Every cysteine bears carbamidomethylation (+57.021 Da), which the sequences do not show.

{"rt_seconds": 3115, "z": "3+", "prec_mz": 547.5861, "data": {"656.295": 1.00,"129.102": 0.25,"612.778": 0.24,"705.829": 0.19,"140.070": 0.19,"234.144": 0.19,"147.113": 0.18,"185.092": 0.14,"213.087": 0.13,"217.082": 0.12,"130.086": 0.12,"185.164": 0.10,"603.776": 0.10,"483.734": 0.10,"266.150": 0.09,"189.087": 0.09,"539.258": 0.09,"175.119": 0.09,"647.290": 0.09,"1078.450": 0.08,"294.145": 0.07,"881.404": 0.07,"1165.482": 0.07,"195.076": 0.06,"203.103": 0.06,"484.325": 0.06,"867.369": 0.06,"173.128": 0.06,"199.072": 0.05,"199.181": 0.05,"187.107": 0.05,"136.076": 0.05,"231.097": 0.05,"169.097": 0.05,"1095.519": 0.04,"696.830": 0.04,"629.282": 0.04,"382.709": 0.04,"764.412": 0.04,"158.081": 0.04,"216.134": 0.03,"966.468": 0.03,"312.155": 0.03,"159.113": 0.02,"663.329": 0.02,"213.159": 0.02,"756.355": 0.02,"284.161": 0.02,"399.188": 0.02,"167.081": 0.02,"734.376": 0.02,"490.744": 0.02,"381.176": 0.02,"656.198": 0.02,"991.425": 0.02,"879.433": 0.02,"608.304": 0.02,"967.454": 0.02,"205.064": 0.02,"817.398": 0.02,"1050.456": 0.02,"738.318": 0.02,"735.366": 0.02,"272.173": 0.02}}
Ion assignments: 147.113 -> y1 +K | 234.144 -> y2 +S | 608.304 -> y5 +TCL | 764.412 -> y6 +R | 382.709 -> y6++ | 879.433 -> y7 +D | 966.468 -> y8 +S | 483.734 -> y8++ | 1095.519 -> y9 +E | 612.778 -> y10++ +E | 656.295 -> y11++ +S | 705.829 -> y12++ +V | 756.355 -> y13++ +T | 231.097 -> b2 +ET | 129.102 -> y1-H2O | 130.086 -> y1-NH3 | 216.134 -> y2-H2O | 539.258 -> y9-H2O++ | 603.776 -> y10-H2O++ | 647.290 -> y11-H2O++ | 696.830 -> y12-H2O++ | 213.087 -> b2-H2O | 312.155 -> b3-H2O | 399.188 -> b4-H2O | 203.103 -> a2 | 159.113 -> int(VS-CO) | 169.097 -> int(VS-H2O) | 187.107 -> int(VS) | 189.087 -> int(SE-CO) | 199.072 -> int(SE-H2O) | 217.082 -> int(SE)
Proposed sequence: ETVSEESDRTCLSK
Match probability: 99%
Other candidates: none
Mods: only the fixed ones | Elemental formula: C64H109N19O29S | Monoisotopic mass: 1639.7359 Da | Share of listed intensity explained: 68% | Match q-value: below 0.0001 | From protein: Tr-type G domain-containing protein (TRIADDRAFT_37398, B3RSP1) | Position in protein: 551-564 | Order not shown by the fragments: T10-L12

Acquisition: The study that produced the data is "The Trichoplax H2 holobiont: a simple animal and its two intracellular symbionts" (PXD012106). The sample was prepared from Trichoplax sp. H2. The sample: material: whole animals. Cleaved with trypsin. MS2 spectra: HCD, acquired on Q Exactive.